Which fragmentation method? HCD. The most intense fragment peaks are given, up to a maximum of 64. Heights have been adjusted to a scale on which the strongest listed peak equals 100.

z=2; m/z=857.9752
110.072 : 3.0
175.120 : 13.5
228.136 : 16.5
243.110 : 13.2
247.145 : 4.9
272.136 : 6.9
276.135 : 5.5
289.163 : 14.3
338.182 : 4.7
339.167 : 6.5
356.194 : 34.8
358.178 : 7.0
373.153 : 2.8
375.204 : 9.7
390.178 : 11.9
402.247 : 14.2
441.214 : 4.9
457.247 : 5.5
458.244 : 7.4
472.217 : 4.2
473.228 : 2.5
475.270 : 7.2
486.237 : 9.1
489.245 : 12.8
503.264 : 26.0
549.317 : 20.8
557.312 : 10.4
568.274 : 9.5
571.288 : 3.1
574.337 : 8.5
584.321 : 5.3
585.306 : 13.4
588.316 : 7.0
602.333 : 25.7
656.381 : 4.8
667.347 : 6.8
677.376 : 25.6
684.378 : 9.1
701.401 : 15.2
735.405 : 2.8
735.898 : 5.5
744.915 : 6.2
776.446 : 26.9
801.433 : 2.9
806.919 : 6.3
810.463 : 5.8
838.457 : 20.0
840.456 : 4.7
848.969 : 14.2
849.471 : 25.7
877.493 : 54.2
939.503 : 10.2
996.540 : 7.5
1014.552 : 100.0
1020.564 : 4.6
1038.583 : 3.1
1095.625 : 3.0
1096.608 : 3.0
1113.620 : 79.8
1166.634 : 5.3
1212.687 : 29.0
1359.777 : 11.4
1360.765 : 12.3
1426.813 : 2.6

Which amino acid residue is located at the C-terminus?
Arginine, R.

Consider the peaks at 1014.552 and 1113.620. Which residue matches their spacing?
It works out to 99.068, which fits valine (V) (residue mass 99.068).

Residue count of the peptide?
The peptide is 14 residues long.

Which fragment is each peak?
1014.552 y_8
1113.620 y_9
877.493 y_7
356.194 b_3
1212.687 y_10
776.446 y_6
503.264 b_4
602.333 b_5
849.471 precursor-NH3++
677.376 y_5
549.317 y_4
838.457 b_7
228.136 b_2
701.401 b_6
289.163 y_2
402.247 y_3
848.969 precursor-H2O++
175.120 y_1
585.306 b_5-NH3
243.110 internal-NQ
489.245 internal-NQFV
390.178 internal-NQF
557.312 y_9++
939.503 b_8
375.204 internal-QFV
486.237 b_4-NH3
684.378 b_6-NH3
574.337 a_5
996.540 y_8-H2O
475.270 a_4
272.136 y_2-NH3
339.167 b_3-NH3
810.463 a_7
735.898 y_12-NH3++
276.135 internal-QF
584.321 b_5-H2O
1166.634 b_10
247.145 internal-FV
338.182 b_3-H2O
1020.564 b_9-H2O
1038.583 b_9
110.072 H immonium
801.433 y_13++
735.405 y_12-H2O++

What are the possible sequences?
LNQFVVHTVQFLNR
Probability: 99%

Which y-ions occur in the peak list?
y1, y2, y3, y4, y5, y6, y7, y8, y9, y10 and y13.